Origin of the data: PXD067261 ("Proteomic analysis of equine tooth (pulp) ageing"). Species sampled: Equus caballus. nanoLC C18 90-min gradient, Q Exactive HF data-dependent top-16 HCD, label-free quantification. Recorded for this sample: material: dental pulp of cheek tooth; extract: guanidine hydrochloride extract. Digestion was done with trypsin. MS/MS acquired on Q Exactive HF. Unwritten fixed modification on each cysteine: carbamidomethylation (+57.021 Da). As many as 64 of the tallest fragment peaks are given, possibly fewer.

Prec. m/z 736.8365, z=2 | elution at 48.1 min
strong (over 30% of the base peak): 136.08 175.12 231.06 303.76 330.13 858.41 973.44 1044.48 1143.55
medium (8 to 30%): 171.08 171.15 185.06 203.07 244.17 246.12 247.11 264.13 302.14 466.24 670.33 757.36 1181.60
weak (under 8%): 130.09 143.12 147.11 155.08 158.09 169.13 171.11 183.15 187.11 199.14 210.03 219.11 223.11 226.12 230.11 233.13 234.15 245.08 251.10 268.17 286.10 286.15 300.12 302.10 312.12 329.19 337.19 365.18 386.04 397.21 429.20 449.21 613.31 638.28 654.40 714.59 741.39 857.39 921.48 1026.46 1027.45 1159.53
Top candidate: DDVVADTSGFYQR (prob. 0.99)
Mods: none
Explained intensity: 68%
Bond coverage: 10 of 12
Neutral mass: 1471.658 Da
Residues the ladder does not order: Y11-Q12
Interpreted peaks: 136.08: imm Y | 143.12: internal-VA-CO | 158.09: y1-NH3 | 171.11: internal-VA | 171.15: internal-VV-CO | 175.12: y1 | 199.14: internal-VV | 203.07: a2 | 231.06: b2 | 286.15: y2-NH3 | 302.14: a3 | 312.12: b3-H2O | 330.13: b3 | 429.20: b4 | 449.21: y3-NH3 | 466.24: y3 | 613.31: y4 | 670.33: y5 | 757.36: y6 | 858.41: y7 | 973.44: y8 | 1026.46: y9-H2O | 1027.45: y9-NH3 | 1044.48: y9 | 1143.55: y10